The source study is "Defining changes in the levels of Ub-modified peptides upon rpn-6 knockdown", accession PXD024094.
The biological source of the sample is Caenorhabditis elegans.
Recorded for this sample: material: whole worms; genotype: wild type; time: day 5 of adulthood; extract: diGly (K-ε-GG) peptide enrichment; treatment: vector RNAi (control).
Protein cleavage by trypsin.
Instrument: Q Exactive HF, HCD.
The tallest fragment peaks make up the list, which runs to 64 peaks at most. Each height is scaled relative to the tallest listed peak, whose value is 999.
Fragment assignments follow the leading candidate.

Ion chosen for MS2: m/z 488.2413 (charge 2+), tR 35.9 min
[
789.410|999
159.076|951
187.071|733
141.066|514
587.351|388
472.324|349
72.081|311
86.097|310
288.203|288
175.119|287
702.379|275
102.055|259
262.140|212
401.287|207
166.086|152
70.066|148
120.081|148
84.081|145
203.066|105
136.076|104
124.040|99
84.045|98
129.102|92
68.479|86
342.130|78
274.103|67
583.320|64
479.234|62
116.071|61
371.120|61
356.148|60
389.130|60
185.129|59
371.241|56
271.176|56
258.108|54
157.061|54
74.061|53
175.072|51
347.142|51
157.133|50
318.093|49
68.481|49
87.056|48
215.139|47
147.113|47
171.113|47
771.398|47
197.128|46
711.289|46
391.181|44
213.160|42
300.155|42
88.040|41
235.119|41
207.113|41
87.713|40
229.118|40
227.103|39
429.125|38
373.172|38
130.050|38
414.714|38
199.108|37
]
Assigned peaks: y1 +R 175.119 | y2 +L 288.203 | y3 +I 401.287 | y4 +A 472.324 | y5 +D 587.351 | y6 +D 702.379 | y7 +S 789.410 | b2 +GE 187.071 | b3 +S 274.103 | b4 +D 389.130 | y2-NH3 271.176 | y7-H2O 771.398 | b4-H2O 371.120 | a2 159.076 | prec-H2O²⁺ 479.234 | internal-AI-CO 157.133 | internal-SD-CO 175.072 | internal-AI 185.129 | internal-SD 203.066 | internal-DAI 300.155 | internal-SDD 318.093 | imm(E-H2O) 84.045 | imm(L/I) 86.097 | imm(D) 88.040 | imm(E) 102.055
Possible sequences:
  GESDDAILR (99%)
PTMs: none
Precursor error: +1.2 ppm
Matched intensity: 64%
Taxon: Caenorhabditis elegans
Cleavage: one end was not made by the enzyme
Residues the ladder does not order: G1-E2